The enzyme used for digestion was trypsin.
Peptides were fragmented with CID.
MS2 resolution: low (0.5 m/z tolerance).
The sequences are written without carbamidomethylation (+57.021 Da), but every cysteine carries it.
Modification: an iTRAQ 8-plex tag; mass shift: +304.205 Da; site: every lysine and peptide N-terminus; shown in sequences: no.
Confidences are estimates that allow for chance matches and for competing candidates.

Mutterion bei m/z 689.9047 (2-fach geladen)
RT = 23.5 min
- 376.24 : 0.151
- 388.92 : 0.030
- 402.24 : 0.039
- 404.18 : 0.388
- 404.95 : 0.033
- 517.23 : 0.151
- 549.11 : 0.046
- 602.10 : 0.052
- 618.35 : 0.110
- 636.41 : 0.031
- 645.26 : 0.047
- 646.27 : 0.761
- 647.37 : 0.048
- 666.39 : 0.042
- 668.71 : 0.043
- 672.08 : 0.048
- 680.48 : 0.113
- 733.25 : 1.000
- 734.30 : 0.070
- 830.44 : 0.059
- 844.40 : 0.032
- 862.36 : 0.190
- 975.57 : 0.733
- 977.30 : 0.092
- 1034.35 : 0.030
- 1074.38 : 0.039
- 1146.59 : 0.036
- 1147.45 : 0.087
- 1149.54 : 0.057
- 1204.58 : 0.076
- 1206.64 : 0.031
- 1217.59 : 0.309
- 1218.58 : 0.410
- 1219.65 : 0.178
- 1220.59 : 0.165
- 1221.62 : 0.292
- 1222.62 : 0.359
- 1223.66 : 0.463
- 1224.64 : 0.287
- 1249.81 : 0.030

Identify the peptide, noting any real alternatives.
VIEPSFGIGR [probable, 95%]

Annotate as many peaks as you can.
* 402.24 = y4
* 549.11 = y5 +F
* 733.25 = y7 +PS
* 862.36 = y8 +E
* 975.57 = y9 +I
* 404.18 = b1 +V
* 517.23 = b2 +I
* 646.27 = b3 +E
* 830.44 = b5 +PS
* 977.30 = b6 +F
* 1034.35 = b7 +G
* 1147.45 = b8 +I
* 1204.58 = b9 +G
* 844.40 = y8-H2O
* 376.24 = a1
* 618.35 = a3
* 647.37 = b3 M+1
* 734.30 = y7 M+1

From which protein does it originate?
Glycine--tRNA ligase 1, mitochondrial (GRS1, P38088), residues 529 to 538 (other genes whose proteins hold it: 1).

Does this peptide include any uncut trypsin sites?
Zero.

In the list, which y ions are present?
y4, y5, y7, y8 and y9.